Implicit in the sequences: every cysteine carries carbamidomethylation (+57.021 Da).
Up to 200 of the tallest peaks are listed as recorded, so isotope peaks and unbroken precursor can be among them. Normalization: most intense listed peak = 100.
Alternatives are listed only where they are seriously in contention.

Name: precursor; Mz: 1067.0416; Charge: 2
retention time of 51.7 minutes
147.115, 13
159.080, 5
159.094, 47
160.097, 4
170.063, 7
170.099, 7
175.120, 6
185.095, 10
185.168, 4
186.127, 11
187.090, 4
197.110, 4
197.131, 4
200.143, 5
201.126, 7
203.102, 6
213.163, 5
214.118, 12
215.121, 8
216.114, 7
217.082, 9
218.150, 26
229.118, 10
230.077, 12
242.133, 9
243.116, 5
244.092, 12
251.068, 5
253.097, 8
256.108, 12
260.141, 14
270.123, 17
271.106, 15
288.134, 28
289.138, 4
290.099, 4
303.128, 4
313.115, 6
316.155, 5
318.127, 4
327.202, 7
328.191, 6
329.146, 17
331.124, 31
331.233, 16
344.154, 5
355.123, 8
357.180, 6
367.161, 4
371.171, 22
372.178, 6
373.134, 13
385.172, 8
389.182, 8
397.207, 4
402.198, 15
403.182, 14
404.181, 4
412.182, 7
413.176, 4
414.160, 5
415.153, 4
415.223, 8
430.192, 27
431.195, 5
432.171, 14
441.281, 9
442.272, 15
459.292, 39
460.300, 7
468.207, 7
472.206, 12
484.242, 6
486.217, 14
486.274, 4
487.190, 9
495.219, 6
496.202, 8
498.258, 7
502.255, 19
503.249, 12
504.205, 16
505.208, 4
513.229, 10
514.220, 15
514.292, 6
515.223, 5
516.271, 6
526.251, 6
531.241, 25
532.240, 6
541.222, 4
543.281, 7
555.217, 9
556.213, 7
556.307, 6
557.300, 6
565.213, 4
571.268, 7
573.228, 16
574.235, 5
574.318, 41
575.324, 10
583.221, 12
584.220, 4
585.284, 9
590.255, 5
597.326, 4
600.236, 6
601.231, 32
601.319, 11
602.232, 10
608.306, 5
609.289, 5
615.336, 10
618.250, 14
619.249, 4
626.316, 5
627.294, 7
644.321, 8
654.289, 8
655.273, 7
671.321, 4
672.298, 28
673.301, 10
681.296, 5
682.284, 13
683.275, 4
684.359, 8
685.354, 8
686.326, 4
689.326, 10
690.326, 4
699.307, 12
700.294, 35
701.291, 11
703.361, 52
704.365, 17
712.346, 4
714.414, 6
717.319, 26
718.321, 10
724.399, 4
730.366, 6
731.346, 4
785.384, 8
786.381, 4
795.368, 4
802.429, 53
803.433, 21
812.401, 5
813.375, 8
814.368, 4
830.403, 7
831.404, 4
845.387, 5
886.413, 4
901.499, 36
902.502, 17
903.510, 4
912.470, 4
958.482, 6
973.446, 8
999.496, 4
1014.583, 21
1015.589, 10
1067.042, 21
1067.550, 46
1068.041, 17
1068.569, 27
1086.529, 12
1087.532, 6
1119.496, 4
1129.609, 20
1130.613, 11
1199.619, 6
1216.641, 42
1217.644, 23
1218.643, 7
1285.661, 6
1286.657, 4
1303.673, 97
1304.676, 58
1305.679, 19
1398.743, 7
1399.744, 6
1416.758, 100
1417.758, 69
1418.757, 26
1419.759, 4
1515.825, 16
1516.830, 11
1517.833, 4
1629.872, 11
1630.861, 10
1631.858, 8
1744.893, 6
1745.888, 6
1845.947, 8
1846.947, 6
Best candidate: WTTDNVLSSDIVVEDQIAK
Conf.: 0.99
Modifications: none
Calculated mass: 2132.0637 Da
Error: +2.3 ppm
Backbone bonds with an ion: 17 of 18
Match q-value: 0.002
Measured neutral mass: 2132.069 Da
Labelled peaks: 1416.76 [y13]; 1303.67 [y12]; 1417.76 [y13 iso1]; 1304.68 [y12 iso1]; 802.43 [y7]; 703.36 [y6]; 159.09 [imm W]; 1067.55 [precursor^2 iso1]; 1216.64 [y11]; 574.32 [y5]; 459.29 [y4]; 901.50 [y8]; 700.29 [b6-17]; 601.23 [b5-17]; 331.12 [int TDN]; 288.13 [b2]; 430.19 [int TDNV]; 717.32 [b6]; 218.15 [y2]; 1418.76 [y13 iso2]; 1217.64 [y11 iso1]; 371.17 [b3-18]; 803.43 [y7 iso1]; 1067.04 [precursor^2]; 1014.58 [y9]; 1129.61 [y10]; 1305.68 [y12 iso2]; 270.12 [b2-18]; 704.37 [y6 iso1]; 329.15 [int DNV]; 902.50 [y8 iso1]; 331.23 [y3]; 1515.83 [y14]; 504.21 [b4]; 486.22 [int EDQI]; 260.14 [a2]; 618.25 [b5]; 403.18 [int LSSD]; 432.17 [int TTDN]; 373.13 [int EDQ]; 147.12 [y1]; 214.12 [int NV]; 230.08 [int DN]; 699.31 [b6-18]; 244.09 [int DQ]; 472.21 [int VEDQ]; 1130.61 [y10 iso1]; 1516.83 [y14 iso1]; 701.29 [b6-17 iso1]; 1629.87 [y15]; 575.32 [y5 iso1]; 1015.59 [y9 iso1]; 718.32 [b6 iso1]; 689.33 [a6]; 229.12 [int DI]; 602.23 [b5-17 iso1]; 441.28 [y4-18]; 217.08 [int TD]; 813.38 [b7-17]; 685.35 [y6-18]; 389.18 [b3]; 1845.95 [y17]; 355.12 [int EDQ-18]; 327.20 [int NVL]; 1398.74 [y13-18]; 830.40 [b7]; 1218.64 [y11 iso2]; 203.10 [int TT]; 313.12 [int TDN-18]; 1744.89 [y16]; 1285.66 [y12-18]; 1846.95 [y17 iso1]; 600.24 [b5-18]; 1199.62 [y11-17]; 1745.89 [y16 iso1]; 1399.74 [y13-18 iso1]; 556.31 [y5-18]; 372.18 [b3-18 iso1]; 812.40 [b7-18]; 431.20 [int TDNV iso1]; 590.26 [a5]; 619.25 [b5 iso1]; 289.14 [b2 iso1]; 1286.66 [y12-18 iso1]; 1419.76 [y13 iso3]; 690.33 [a6 iso1]; 290.10 [int SSD]; 1517.83 [y14 iso2]; 1119.50 [b10]; 903.51 [y8 iso2]; 318.13 [int TTD]; 160.10 [imm W iso1]; 505.21 [b4 iso1]; 831.40 [b7 iso1]; 404.18 [int LSSD iso1]

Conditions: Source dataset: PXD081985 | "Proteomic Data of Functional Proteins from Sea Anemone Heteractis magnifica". Proteins of the sea anemone Heteractis magnifica tentacle and column were profiled by integrating transcriptome and shotgun proteomics to catalogue venom and functional protein families. This deposit holds tissue proteome runs; the tissues were compared descriptively. The sample: organism: Heteractis magnifica; material: tentacle tissue. Proteolysis: trypsin. Precursors were fragmented using HCD; instrument: Q Exactive.